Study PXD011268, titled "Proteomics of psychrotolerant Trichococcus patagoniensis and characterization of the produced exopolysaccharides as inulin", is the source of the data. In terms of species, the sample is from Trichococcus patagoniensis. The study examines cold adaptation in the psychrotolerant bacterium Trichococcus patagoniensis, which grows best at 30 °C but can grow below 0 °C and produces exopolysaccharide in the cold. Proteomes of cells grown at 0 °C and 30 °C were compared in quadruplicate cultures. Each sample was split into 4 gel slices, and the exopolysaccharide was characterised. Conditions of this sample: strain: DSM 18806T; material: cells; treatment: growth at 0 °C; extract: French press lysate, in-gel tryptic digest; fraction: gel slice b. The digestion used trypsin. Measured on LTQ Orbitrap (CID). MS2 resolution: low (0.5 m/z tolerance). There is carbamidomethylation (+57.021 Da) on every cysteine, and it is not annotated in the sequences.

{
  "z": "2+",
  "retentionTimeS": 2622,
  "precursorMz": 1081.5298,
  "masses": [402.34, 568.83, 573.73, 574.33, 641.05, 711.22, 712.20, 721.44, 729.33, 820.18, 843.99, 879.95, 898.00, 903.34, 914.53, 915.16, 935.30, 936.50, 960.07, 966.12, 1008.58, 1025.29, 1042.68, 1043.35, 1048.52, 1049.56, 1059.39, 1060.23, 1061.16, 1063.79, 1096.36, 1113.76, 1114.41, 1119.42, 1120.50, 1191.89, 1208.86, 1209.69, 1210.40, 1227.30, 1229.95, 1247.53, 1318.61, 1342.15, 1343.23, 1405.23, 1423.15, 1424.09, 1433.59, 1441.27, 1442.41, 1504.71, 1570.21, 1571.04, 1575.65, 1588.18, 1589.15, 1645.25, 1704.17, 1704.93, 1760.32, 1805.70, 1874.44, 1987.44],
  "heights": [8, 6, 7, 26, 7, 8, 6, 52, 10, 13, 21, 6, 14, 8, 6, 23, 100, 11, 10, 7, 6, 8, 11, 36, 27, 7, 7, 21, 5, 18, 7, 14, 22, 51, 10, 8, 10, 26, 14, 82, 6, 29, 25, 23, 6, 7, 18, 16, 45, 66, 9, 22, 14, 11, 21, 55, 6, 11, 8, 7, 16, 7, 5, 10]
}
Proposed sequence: NELTEAADAQAIDVFGDNLR [high, 99%]
Modifications: none; Theoretical neutral mass: 2161.0287 Da; Precursor error: +7.5 ppm; Intensity explained: 65%; Backbone bonds with an ion: 14 of 19
Fragment annotation: 402.34 = y3 | 574.33 = y5 | 721.44 = y6 | 820.18 = y7 | 935.30 = y8 | 1048.52 = y9 | 1119.42 = y10 | 1247.53 = y11 | 1318.61 = y12 | 1433.59 = y13 | 1504.71 = y14 | 1575.65 = y15 | 1805.70 = y17 | 903.34 = y17^2 | 960.07 = y18^2 | 729.33 = b7 | 915.16 = b9 | 1043.35 = b10 | 1114.41 = b11 | 1227.30 = b12 | 1441.27 = b14 | 641.05 = b6-NH3 | 711.22 = b7-H2O | 1025.29 = b10-H2O | 1096.36 = b11-H2O | 1210.40 = b12-NH3 | 843.99 = y16-H2O^2 or b8 | 1049.56 = y9 isotope | 1120.50 = y10 isotope | 1442.41 = b14 isotope